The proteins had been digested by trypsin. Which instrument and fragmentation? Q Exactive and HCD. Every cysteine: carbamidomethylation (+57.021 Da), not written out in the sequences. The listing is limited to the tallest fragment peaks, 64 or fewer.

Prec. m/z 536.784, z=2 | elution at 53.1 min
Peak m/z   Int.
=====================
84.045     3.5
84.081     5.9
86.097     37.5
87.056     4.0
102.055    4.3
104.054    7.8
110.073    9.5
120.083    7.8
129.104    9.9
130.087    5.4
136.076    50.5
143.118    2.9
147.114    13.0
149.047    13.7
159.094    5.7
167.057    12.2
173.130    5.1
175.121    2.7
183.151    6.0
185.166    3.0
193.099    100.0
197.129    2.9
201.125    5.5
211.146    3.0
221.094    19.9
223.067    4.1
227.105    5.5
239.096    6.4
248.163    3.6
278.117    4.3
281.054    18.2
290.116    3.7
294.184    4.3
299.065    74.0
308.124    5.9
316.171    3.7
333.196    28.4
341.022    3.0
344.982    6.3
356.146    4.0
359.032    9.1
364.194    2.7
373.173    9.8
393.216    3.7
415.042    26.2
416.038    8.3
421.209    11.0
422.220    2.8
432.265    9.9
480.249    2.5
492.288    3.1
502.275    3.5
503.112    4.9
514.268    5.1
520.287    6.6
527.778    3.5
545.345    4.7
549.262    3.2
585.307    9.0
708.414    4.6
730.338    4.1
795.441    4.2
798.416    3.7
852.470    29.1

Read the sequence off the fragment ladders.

The precursor's neutral mass is 1071.553 Da, given m/z 536.784 and charge 2+.

y series, C-terminal end first, starting from the mass of water plus a proton (19.018):
y1 147.114: +128.096 = K
y2 333.196: +186.082 = W
y3 432.265: +99.069 = V
y4 545.345: +113.080 = L/I
y5 708.414: +163.069 = Y
y6 795.441: +87.027 = S
y7 852.470: +57.029 = G
Taking the last y ion from MH+ leaves 220.09 = a gap that may be G + Y (this step gives no order)

Reading from the N-terminal end, the b series starts at a proton (1.007):
b2 221.094: +220.087 = a gap that may be G + Y (this step gives no order)
b3 278.117: +57.023 = G

So far the sequence reads {220.087}GSYLVWK, with masses in place of the unread parts. L is written for L/I.

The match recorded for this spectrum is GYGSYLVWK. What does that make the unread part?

Gap 220.087 -> GY (220.085)
Total: 1071.539 Da calculated, 1071.553 Da from the precursor.

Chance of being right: 0.99
Fragment matches: 147.114 (y1 +K); 333.196 (y2 +W); 432.265 (y3 +V); 545.345 (y4 +L); 708.414 (y5 +Y); 795.441 (y6 +S); 852.470 (y7 +G); 221.094 (b2 +GY); 278.117 (b3 +G); 129.104 (y1-H2O); 130.087 (y1-NH3); 316.171 (y2-NH3); 193.099 (a2); 527.778 (precursor-H2O++); 421.209 (int(GSYL)); 84.081 (imm. K-NH3); 86.097 (imm. L/I); 136.076 (imm. Y); 159.094 (imm. W)